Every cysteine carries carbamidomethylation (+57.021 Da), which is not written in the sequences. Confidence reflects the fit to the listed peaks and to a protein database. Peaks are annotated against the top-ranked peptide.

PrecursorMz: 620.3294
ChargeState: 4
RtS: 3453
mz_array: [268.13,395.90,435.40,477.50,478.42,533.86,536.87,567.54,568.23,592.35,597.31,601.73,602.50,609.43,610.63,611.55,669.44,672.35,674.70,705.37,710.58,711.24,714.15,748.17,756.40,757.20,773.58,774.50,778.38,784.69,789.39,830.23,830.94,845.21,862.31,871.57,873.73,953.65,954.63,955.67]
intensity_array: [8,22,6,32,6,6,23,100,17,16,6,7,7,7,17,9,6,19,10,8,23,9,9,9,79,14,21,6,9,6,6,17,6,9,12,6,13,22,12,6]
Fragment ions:
m/z 395.90: y7^2+
m/z 536.87: y14^3+
m/z 610.63: y11^2+
m/z 672.35: y17^3+
m/z 674.70: y12^2+
m/z 710.58: y18^3+
m/z 748.17: y13^2+
m/z 756.40: b6
m/z 778.38: b20^3+
m/z 789.39: y20^3+
m/z 845.21: b14^2+
m/z 862.31: y15^2+
m/z 871.57: b7
Top hit: IVHDYKDIFKQATEDRLTSAK
Match confidence: 0.99
Modifications: none; Molecular formula: C110H176N30O35; Monoisotopic mass: 2477.2914 Da; Intensity explained: 39%; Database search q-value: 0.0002; Protein match: Histone acetyltransferase p300 (EP300, Q09472); Residues: 1479-1499; Order not shown by the fragments: V2-H3, Y5-K6, Q11-E14, D15-A20

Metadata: For digestion, trypsin was used. Instrument: LTQ Orbitrap Elite (fragmentation by CID). Fragment masses are of low resolution, good to about 0.5 m/z.